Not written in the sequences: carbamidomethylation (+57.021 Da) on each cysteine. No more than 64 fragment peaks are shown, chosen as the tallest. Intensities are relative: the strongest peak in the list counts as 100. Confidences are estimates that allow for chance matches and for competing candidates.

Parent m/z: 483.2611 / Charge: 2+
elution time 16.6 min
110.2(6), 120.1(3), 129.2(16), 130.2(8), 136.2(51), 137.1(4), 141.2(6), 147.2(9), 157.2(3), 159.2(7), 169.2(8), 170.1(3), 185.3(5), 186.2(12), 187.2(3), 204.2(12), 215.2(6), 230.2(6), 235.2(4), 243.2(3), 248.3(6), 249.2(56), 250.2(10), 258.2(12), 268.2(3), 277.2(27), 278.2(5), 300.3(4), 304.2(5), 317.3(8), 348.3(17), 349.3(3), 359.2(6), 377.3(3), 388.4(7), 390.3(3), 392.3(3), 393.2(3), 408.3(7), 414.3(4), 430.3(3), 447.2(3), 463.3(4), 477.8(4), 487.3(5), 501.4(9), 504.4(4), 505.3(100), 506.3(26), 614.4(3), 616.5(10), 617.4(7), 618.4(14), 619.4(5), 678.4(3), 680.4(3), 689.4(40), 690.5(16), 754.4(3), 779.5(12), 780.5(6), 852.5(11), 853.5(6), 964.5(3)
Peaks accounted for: 147.2 y1+, 248.3 y2+, 408.3 y3+, 505.3 y4+, 618.4 y5+, 689.4 y6+, 852.5 y7+, 277.2 b2+, 348.3 b3+, 129.2 y1-H2O+, 230.2 y2-H2O+, 390.3 y3-H2O+, 487.3 y4-H2O+, 249.2 a2+, 136.2 Y immonium, 506.3 y4+ 13C, 619.4 y5+ 13C, 690.5 y6+ 13C, 853.5 y7+ 13C
Peptide: LYAIPCTK
Est. probability: 99%
PTMs: only the fixed ones; Molecular formula: C44H72N10O12S; Calculated mass: 964.5052 Da; Error: +2.5 ppm; Bonds covered: 7 of 7; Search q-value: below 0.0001; From protein: Aminotransferase class I and II (Nmar_1557, A9A5X5); Position in protein: 123-130; Precursor neutral mass: 964.508 Da

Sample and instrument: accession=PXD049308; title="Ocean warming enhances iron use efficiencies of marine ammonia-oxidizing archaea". The biological source of the sample is Nitrosopumilus maritimus SCM1. The protein sample was treated with trypsin for digestion. Spectrometer: Orbitrap Fusion. The fragment scans are low resolution (about ±0.5 m/z).